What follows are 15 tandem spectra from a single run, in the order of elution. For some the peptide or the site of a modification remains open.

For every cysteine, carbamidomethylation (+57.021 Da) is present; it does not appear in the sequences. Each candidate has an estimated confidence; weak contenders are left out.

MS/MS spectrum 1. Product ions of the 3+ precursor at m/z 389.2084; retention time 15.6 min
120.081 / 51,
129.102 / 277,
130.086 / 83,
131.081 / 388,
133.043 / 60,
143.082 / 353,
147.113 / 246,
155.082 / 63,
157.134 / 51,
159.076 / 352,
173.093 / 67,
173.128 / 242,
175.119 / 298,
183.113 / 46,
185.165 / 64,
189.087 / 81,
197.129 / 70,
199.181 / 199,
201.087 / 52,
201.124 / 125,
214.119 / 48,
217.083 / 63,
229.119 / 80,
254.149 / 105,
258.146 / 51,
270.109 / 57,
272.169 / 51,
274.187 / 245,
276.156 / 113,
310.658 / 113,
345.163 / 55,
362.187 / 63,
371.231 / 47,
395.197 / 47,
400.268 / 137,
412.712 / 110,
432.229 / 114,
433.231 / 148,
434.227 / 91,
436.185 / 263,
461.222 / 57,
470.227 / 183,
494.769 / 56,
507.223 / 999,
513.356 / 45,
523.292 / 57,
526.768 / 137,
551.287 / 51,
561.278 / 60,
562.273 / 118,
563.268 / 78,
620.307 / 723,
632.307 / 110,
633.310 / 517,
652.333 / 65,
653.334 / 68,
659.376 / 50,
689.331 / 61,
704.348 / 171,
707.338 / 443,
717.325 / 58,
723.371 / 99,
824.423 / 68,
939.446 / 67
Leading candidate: IIDTAEKTM[+15.9949]K (0.99)
Mods: oxidation on M9
Mass error: -2.3 ppm
Matched intensity: 20%
Cleavages seen: 8 of 9
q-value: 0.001
Fragment assignments:
120.081 / 51 none,
129.102 / 277 y1-H2O,
130.086 / 83 y1-NH3,
131.081 / 388 none,
133.043 / 60 none,
143.082 / 353 none,
147.113 / 246 y1,
155.082 / 63 none,
157.134 / 51 none,
159.076 / 352 none,
173.093 / 67 none,
173.128 / 242 none,
175.119 / 298 none,
183.113 / 46 none,
185.165 / 64 none,
189.087 / 81 none,
197.129 / 70 none,
199.181 / 199 a2,
201.087 / 52 none,
201.124 / 125 none,
214.119 / 48 none,
217.083 / 63 none,
229.119 / 80 none,
254.149 / 105 none,
258.146 / 51 none,
270.109 / 57 none,
272.169 / 51 none,
274.187 / 245 none,
276.156 / 113 none,
310.658 / 113 none,
345.163 / 55 none,
362.187 / 63 y6++,
371.231 / 47 none,
395.197 / 47 y3,
400.268 / 137 none,
412.712 / 110 y7++,
432.229 / 114 none,
433.231 / 148 none,
434.227 / 91 none,
436.185 / 263 none,
461.222 / 57 y8-H2O++,
470.227 / 183 y8++,
494.769 / 56 y9-CH4SO++,
507.223 / 999 none,
513.356 / 45 none,
523.292 / 57 y4,
526.768 / 137 y9++,
551.287 / 51 none,
561.278 / 60 none,
562.273 / 118 none,
563.268 / 78 none,
620.307 / 723 none,
632.307 / 110 none,
633.310 / 517 none,
652.333 / 65 y5,
653.334 / 68 none,
659.376 / 50 y6-CH4SO,
689.331 / 61 none,
704.348 / 171 none,
707.338 / 443 none,
717.325 / 58 none,
723.371 / 99 y6,
824.423 / 68 y7,
939.446 / 67 y8

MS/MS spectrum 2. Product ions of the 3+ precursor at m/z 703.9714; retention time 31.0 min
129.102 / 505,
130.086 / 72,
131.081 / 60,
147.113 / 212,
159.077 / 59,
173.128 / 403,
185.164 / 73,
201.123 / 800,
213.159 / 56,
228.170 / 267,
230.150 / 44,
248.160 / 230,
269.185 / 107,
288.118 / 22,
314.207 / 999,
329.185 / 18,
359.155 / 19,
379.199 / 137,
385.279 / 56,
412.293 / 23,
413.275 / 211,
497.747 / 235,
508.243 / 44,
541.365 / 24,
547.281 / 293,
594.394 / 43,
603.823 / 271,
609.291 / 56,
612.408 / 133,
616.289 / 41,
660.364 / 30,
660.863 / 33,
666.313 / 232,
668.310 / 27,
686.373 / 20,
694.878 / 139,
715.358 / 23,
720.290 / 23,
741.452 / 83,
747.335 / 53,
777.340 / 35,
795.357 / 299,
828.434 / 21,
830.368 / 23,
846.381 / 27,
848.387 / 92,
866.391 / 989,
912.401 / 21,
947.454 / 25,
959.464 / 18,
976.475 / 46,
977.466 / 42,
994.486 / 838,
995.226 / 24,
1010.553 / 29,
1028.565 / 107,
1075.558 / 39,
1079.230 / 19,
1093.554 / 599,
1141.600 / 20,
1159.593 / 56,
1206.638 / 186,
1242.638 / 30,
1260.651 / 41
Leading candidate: unknown
Seems to contain ions of: SLIVKAEGTEMTK (2+, m/z 703.88): y1 (147.113), b2 (201.123), y2 (248.160), b3 (314.207), y3 (379.199), b4 (413.275), y4 (508.243), y5 (609.291), b6 (612.408), y6 (666.313), b7 (741.452), y7 (795.357), y8 (866.391), y9 (994.486), b10 (1028.565), y10 (1093.554), y11 (1206.638), b12 (1260.651)

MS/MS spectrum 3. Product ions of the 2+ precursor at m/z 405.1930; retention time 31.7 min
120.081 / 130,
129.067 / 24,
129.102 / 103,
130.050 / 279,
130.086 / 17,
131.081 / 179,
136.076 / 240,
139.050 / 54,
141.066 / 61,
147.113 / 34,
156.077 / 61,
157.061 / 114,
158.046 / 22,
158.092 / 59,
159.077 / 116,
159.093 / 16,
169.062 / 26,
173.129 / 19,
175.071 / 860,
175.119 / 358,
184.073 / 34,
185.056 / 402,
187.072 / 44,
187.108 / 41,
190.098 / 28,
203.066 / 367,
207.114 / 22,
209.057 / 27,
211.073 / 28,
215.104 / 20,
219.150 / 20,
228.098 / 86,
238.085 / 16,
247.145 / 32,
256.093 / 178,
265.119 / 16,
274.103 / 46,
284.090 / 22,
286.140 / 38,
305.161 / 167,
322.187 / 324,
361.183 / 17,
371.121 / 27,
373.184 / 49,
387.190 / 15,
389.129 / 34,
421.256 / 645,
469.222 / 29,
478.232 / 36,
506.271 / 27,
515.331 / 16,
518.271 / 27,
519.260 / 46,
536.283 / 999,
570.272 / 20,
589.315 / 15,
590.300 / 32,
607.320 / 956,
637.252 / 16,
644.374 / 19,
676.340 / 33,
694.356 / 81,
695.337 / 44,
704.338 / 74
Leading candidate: DSADVFR (0.95)
Mods: none
Mass error: -0.1 ppm
Matched intensity: 79%
Cleavages seen: 6 of 6
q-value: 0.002
Fragment assignments:
120.081 / 130 immonium F,
129.067 / 24 none,
129.102 / 103 none,
130.050 / 279 none,
130.086 / 17 none,
131.081 / 179 int SA-CO,
136.076 / 240 none,
139.050 / 54 none,
141.066 / 61 int SA-H2O,
147.113 / 34 none,
156.077 / 61 none,
157.061 / 114 none,
158.046 / 22 none,
158.092 / 59 y1-NH3,
159.077 / 116 int SA,
159.093 / 16 none,
169.062 / 26 none,
173.129 / 19 none,
175.071 / 860 a2,
175.119 / 358 y1,
184.073 / 34 none,
185.056 / 402 b2-H2O,
187.072 / 44 int AD,
187.108 / 41 int DV-CO,
190.098 / 28 none,
203.066 / 367 b2,
207.114 / 22 none,
209.057 / 27 none,
211.073 / 28 none,
215.104 / 20 int DV,
219.150 / 20 int VF-CO,
228.098 / 86 none,
238.085 / 16 none,
247.145 / 32 int VF,
256.093 / 178 b3-H2O,
265.119 / 16 none,
274.103 / 46 b3,
284.090 / 22 none,
286.140 / 38 int ADV,
305.161 / 167 y2-NH3,
322.187 / 324 y2,
361.183 / 17 none,
371.121 / 27 b4-H2O,
373.184 / 49 none,
387.190 / 15 none,
389.129 / 34 b4,
421.256 / 645 y3,
469.222 / 29 none,
478.232 / 36 none,
506.271 / 27 none,
515.331 / 16 none,
518.271 / 27 y4-H2O,
519.260 / 46 y4-NH3,
536.283 / 999 y4,
570.272 / 20 none,
589.315 / 15 y5-H2O,
590.300 / 32 none,
607.320 / 956 y5,
637.252 / 16 none,
644.374 / 19 none,
676.340 / 33 y6-H2O,
694.356 / 81 y6,
695.337 / 44 none,
704.338 / 74 none

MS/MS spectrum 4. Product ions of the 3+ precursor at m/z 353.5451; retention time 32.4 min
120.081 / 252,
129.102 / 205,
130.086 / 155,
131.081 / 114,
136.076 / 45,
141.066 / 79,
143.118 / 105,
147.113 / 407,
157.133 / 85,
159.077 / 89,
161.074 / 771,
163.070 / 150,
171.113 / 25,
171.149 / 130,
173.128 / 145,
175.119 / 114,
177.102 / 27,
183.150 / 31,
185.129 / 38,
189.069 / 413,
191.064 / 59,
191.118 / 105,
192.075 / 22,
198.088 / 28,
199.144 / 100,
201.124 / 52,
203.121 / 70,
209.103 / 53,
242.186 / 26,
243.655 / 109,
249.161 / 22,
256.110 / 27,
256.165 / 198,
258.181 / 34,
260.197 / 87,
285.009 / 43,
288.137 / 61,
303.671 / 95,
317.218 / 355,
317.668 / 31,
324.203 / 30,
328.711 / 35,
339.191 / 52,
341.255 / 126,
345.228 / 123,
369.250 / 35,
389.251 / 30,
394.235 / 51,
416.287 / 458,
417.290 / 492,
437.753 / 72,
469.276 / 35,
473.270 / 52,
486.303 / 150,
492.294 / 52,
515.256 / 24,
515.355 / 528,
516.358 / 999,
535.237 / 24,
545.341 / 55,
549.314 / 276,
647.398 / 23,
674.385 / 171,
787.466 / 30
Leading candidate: ISALEREIK (0.90)
Mods: none
Mass error: +0.3 ppm
Matched intensity: 16%
Cleavages seen: 7 of 8
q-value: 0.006
Fragment assignments:
120.081 / 252 none,
129.102 / 205 y1-H2O,
130.086 / 155 y1-NH3,
131.081 / 114 none,
136.076 / 45 none,
141.066 / 79 none,
143.118 / 105 none,
147.113 / 407 y1,
157.133 / 85 none,
159.077 / 89 none,
161.074 / 771 none,
163.070 / 150 none,
171.113 / 25 none,
171.149 / 130 none,
173.128 / 145 a2,
175.119 / 114 none,
177.102 / 27 none,
183.150 / 31 none,
185.129 / 38 none,
189.069 / 413 none,
191.064 / 59 none,
191.118 / 105 none,
192.075 / 22 none,
198.088 / 28 none,
199.144 / 100 none,
201.124 / 52 b2,
203.121 / 70 none,
209.103 / 53 none,
242.186 / 26 y2-H2O,
243.655 / 109 none,
249.161 / 22 none,
256.110 / 27 none,
256.165 / 198 none,
258.181 / 34 none,
260.197 / 87 y2,
285.009 / 43 none,
288.137 / 61 none,
303.671 / 95 none,
317.218 / 355 none,
317.668 / 31 none,
324.203 / 30 none,
328.711 / 35 none,
339.191 / 52 none,
341.255 / 126 none,
345.228 / 123 none,
369.250 / 35 none,
389.251 / 30 none,
394.235 / 51 y6++,
416.287 / 458 none,
417.290 / 492 none,
437.753 / 72 none,
469.276 / 35 none,
473.270 / 52 y8++,
486.303 / 150 none,
492.294 / 52 none,
515.256 / 24 none,
515.355 / 528 none,
516.358 / 999 none,
535.237 / 24 none,
545.341 / 55 y4,
549.314 / 276 none,
647.398 / 23 none,
674.385 / 171 y5,
787.466 / 30 y6
Probably mixed in: GMVVGIK (2+, m/z 352.21): b2 (189.069), b3 (288.137), y3 (317.218), y4 (416.287), y5 (515.355)

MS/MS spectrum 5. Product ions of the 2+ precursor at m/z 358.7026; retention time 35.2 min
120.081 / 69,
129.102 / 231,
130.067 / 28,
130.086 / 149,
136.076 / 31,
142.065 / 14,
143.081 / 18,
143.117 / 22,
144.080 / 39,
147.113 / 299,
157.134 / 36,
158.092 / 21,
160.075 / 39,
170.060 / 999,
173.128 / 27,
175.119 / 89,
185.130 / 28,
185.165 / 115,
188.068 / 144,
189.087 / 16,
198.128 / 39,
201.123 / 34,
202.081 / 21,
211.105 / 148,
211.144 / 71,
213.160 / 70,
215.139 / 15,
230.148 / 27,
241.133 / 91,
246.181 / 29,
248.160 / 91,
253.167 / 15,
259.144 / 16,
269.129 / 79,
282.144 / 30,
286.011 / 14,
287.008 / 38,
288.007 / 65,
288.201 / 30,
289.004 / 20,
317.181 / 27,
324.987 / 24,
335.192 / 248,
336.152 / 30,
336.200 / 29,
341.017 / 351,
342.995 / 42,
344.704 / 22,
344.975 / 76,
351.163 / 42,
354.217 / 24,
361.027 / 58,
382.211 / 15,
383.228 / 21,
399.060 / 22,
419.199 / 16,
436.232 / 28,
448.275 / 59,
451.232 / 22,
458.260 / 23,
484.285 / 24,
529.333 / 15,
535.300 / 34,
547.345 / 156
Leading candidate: none found

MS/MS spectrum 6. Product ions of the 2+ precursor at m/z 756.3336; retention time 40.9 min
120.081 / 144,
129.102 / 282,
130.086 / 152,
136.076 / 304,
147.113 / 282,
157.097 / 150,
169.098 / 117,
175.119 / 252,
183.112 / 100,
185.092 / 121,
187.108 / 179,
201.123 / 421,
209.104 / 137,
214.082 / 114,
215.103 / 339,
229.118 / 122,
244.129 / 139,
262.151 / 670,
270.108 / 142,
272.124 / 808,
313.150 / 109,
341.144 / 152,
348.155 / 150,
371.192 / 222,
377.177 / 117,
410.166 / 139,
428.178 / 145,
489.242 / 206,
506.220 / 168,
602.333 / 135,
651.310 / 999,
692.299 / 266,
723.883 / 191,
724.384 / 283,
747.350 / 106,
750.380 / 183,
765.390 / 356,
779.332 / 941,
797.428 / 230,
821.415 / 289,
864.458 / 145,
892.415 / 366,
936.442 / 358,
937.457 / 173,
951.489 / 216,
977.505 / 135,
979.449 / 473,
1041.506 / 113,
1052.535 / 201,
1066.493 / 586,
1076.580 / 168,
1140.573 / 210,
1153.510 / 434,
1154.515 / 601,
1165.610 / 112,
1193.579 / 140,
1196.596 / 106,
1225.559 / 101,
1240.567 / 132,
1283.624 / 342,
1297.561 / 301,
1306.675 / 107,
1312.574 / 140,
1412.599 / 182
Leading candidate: VDGSVDFDQTWDK (0.65) / other (0.35)
Fragment assignments:
120.081 / 144 immonium F,
129.102 / 282 y1-H2O,
130.086 / 152 y1-NH3,
136.076 / 304 none,
147.113 / 282 y1,
157.097 / 150 none,
169.098 / 117 none,
175.119 / 252 none,
183.112 / 100 none,
185.092 / 121 none,
187.108 / 179 a2,
201.123 / 421 none,
209.104 / 137 none,
214.082 / 114 none,
215.103 / 339 b2,
229.118 / 122 none,
244.129 / 139 a3,
262.151 / 670 none,
270.108 / 142 none,
272.124 / 808 b3,
313.150 / 109 none,
341.144 / 152 b4-H2O,
348.155 / 150 none,
371.192 / 222 none,
377.177 / 117 none,
410.166 / 139 none,
428.178 / 145 none,
489.242 / 206 none,
506.220 / 168 none,
602.333 / 135 none,
651.310 / 999 none,
692.299 / 266 none,
723.883 / 191 none,
724.384 / 283 none,
747.350 / 106 none,
750.380 / 183 none,
765.390 / 356 none,
779.332 / 941 none,
797.428 / 230 none,
821.415 / 289 none,
864.458 / 145 none,
892.415 / 366 none,
936.442 / 358 none,
937.457 / 173 none,
951.489 / 216 none,
977.505 / 135 none,
979.449 / 473 none,
1041.506 / 113 none,
1052.535 / 201 none,
1066.493 / 586 none,
1076.580 / 168 none,
1140.573 / 210 none,
1153.510 / 434 y9,
1154.515 / 601 y9 M+1,
1165.610 / 112 none,
1193.579 / 140 none,
1196.596 / 106 none,
1225.559 / 101 none,
1240.567 / 132 none,
1283.624 / 342 none,
1297.561 / 301 y11,
1306.675 / 107 none,
1312.574 / 140 none,
1412.599 / 182 y12
Probably mixed in: EVSGSTSVYLGQER (2+, m/z 756.37): y1 (175.119), b2 (229.118), y4 (489.242), b8 (747.350), y6 (765.390), y7 (864.458), y8 (951.489), y9 (1052.535), y11 (1196.596), y12 (1283.624)

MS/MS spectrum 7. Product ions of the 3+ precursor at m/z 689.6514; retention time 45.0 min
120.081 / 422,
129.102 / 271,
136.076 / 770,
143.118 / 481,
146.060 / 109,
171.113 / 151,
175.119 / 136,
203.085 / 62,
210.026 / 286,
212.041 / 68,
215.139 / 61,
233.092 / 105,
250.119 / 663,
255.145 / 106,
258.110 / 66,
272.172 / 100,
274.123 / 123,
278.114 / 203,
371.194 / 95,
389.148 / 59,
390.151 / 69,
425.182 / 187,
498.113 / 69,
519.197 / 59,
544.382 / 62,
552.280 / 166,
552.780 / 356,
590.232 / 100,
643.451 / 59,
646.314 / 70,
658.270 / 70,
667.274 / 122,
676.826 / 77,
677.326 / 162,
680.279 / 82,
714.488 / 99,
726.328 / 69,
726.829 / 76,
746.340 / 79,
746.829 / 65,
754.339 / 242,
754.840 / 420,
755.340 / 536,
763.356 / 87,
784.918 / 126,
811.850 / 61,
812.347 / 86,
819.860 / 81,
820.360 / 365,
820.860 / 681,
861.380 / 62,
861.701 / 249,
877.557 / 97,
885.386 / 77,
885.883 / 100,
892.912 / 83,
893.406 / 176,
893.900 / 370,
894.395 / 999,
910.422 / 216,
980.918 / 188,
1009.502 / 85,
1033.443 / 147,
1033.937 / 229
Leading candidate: unidentified

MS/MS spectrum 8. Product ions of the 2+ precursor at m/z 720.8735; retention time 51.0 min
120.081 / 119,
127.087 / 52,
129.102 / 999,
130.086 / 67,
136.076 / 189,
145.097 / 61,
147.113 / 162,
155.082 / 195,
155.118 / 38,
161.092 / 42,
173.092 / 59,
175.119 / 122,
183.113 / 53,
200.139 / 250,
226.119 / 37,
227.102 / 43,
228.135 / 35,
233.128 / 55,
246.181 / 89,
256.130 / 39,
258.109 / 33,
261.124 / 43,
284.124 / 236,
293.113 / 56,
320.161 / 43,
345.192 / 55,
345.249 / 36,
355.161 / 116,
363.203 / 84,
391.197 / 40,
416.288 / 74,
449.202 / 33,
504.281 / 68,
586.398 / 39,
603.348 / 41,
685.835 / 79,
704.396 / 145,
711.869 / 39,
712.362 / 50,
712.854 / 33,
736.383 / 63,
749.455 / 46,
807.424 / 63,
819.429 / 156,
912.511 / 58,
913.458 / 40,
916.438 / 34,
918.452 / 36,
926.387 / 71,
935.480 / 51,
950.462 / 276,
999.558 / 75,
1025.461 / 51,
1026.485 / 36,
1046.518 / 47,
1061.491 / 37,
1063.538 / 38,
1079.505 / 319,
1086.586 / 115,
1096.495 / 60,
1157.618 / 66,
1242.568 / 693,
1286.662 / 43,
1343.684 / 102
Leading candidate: no reliable match

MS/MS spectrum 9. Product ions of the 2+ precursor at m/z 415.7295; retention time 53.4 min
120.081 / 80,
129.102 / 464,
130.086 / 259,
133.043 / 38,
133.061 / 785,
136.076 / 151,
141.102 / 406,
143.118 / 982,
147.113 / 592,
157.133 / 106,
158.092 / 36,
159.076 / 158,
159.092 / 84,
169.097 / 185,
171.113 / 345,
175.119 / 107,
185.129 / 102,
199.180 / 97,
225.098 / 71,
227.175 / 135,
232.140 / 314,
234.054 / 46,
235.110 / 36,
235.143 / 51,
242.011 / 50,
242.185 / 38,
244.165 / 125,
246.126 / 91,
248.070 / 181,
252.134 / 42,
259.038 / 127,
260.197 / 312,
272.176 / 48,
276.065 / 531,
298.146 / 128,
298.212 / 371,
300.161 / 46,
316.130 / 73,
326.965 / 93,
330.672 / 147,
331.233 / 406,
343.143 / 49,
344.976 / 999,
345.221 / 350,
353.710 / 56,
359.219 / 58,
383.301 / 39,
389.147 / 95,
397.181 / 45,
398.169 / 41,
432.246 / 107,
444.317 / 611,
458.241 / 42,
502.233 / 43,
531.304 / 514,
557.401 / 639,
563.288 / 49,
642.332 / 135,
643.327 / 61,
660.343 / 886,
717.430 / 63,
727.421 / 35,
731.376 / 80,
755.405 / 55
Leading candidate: GLEWIGR (0.60) / other (0.40)
Fragment assignments:
120.081 / 80 none,
129.102 / 464 none,
130.086 / 259 none,
133.043 / 38 none,
133.061 / 785 none,
136.076 / 151 none,
141.102 / 406 none,
143.118 / 982 a2,
147.113 / 592 none,
157.133 / 106 none,
158.092 / 36 y1-NH3,
159.076 / 158 none,
159.092 / 84 immonium W,
169.097 / 185 none,
171.113 / 345 b2,
175.119 / 107 y1,
185.129 / 102 none,
199.180 / 97 none,
225.098 / 71 none,
227.175 / 135 none,
232.140 / 314 y2,
234.054 / 46 none,
235.110 / 36 none,
235.143 / 51 none,
242.011 / 50 none,
242.185 / 38 none,
244.165 / 125 none,
246.126 / 91 none,
248.070 / 181 none,
252.134 / 42 none,
259.038 / 127 none,
260.197 / 312 none,
272.176 / 48 none,
276.065 / 531 none,
298.146 / 128 none,
298.212 / 371 none,
300.161 / 46 b3,
316.130 / 73 none,
326.965 / 93 none,
330.672 / 147 y5++,
331.233 / 406 none,
343.143 / 49 none,
344.976 / 999 none,
345.221 / 350 y3,
353.710 / 56 none,
359.219 / 58 none,
383.301 / 39 none,
389.147 / 95 none,
397.181 / 45 none,
398.169 / 41 none,
432.246 / 107 none,
444.317 / 611 none,
458.241 / 42 none,
502.233 / 43 none,
531.304 / 514 y4,
557.401 / 639 none,
563.288 / 49 none,
642.332 / 135 y5-H2O,
643.327 / 61 y5-NH3,
660.343 / 886 y5,
717.430 / 63 none,
727.421 / 35 none,
731.376 / 80 none,
755.405 / 55 none

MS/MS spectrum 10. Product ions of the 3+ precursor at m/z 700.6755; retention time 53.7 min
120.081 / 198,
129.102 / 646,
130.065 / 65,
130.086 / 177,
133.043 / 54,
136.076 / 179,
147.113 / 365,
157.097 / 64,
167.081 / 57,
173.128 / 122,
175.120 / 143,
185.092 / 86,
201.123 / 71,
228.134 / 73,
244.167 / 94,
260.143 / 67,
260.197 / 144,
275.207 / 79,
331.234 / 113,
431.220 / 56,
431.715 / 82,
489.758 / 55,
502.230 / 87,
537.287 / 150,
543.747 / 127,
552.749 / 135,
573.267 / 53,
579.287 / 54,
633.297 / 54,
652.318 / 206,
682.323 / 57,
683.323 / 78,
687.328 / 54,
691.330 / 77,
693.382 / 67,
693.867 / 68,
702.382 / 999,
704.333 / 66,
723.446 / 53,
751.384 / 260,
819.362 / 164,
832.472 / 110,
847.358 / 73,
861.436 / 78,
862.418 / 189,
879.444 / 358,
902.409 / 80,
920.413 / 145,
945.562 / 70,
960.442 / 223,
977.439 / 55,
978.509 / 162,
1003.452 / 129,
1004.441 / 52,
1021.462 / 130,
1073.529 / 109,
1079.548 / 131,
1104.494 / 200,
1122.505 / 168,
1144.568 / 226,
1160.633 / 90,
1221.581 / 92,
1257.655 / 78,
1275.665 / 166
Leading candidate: no peptide assigned

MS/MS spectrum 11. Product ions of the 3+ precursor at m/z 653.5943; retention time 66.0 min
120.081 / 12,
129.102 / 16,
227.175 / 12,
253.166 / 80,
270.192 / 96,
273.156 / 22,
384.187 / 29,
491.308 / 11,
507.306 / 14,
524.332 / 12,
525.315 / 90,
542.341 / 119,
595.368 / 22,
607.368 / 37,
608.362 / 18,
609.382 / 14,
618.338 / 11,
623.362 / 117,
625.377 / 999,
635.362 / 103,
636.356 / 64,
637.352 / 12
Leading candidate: no reliable match

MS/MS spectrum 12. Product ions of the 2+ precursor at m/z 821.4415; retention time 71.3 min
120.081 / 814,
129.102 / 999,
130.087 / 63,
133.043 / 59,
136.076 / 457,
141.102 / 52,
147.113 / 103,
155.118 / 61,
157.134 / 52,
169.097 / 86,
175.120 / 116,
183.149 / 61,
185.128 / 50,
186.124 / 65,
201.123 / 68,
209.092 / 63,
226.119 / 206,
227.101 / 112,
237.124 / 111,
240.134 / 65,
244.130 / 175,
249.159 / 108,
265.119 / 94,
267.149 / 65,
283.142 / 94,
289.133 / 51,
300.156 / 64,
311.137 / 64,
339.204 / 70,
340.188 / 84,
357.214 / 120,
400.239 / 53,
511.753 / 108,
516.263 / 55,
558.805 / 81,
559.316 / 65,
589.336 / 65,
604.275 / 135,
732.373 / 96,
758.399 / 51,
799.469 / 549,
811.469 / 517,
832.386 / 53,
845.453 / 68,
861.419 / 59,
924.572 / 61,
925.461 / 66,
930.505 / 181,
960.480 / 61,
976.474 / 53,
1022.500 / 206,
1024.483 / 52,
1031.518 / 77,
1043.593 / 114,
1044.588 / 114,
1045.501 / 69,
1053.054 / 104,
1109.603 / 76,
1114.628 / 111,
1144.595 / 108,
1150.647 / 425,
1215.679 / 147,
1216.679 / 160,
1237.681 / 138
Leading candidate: no reliable match

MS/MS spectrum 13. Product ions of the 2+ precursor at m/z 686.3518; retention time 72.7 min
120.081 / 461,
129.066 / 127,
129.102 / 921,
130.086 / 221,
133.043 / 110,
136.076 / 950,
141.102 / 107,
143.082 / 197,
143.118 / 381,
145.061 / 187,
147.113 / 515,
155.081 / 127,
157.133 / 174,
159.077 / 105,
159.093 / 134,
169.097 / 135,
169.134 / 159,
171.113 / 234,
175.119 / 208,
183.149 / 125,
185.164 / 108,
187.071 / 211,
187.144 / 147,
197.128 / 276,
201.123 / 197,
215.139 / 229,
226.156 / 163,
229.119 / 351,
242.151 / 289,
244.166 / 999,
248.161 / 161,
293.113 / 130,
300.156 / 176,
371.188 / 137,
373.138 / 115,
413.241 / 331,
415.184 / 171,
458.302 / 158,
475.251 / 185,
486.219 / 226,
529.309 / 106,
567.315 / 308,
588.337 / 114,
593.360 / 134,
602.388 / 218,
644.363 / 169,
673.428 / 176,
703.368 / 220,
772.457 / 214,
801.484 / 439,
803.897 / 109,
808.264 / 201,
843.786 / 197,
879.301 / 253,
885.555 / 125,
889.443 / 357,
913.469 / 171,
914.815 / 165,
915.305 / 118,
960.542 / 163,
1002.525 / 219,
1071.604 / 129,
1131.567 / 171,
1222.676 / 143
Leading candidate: unassigned

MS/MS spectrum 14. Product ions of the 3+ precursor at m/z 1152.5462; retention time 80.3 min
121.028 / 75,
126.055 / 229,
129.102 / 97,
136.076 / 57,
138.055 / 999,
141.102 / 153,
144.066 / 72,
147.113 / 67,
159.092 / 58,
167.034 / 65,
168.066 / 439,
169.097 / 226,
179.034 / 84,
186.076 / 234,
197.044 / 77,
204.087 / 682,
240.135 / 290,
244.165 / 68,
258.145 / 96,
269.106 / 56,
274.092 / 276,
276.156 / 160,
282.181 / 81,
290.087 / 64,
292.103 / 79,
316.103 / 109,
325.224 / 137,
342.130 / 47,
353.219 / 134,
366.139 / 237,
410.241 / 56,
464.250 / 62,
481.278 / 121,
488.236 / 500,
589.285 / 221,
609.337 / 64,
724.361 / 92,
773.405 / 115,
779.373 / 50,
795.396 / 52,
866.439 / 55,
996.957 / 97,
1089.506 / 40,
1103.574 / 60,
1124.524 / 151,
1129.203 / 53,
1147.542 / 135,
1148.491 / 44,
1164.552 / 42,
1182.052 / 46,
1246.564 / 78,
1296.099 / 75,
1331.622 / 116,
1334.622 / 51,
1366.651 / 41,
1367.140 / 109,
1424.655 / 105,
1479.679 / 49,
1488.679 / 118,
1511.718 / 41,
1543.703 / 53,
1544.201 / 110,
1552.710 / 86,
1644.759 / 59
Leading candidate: no reliable match

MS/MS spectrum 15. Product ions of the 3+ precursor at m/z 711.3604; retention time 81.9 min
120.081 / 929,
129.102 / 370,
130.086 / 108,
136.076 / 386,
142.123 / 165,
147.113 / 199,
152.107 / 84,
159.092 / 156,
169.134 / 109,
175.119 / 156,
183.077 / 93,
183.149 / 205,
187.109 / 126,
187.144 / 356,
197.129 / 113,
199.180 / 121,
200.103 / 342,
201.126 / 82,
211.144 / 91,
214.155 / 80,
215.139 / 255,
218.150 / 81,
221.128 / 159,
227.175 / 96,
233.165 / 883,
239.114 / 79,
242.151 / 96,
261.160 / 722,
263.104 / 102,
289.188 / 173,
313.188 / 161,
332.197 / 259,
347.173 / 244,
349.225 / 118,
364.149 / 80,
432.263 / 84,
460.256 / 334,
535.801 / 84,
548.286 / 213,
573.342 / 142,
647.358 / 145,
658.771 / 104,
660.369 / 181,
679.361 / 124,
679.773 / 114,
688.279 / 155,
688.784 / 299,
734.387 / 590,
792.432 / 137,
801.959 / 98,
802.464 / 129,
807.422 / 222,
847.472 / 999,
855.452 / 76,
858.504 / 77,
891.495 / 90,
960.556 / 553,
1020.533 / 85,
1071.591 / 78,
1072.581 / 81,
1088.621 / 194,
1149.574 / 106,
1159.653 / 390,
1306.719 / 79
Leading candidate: none found
Seems to contain ions of: IFAQIISVCVAAK (2+, m/z 710.40): y1 (147.113), y2 (218.150), b2 (261.160), y3 (289.188), b3 (332.197), b4 (460.256), y5 (548.286), b5 (573.342), y6 (647.358), y7 (734.387), y8 (847.472), y9 (960.556), y11 (1159.653), y12 (1306.719)

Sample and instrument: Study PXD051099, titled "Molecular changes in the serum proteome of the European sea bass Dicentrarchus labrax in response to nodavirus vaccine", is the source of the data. Sample: Dicentrarchus labrax. Sample details: material: blood serum. The protein sample was treated with trypsin for digestion. Run on Orbitrap Exploris 480.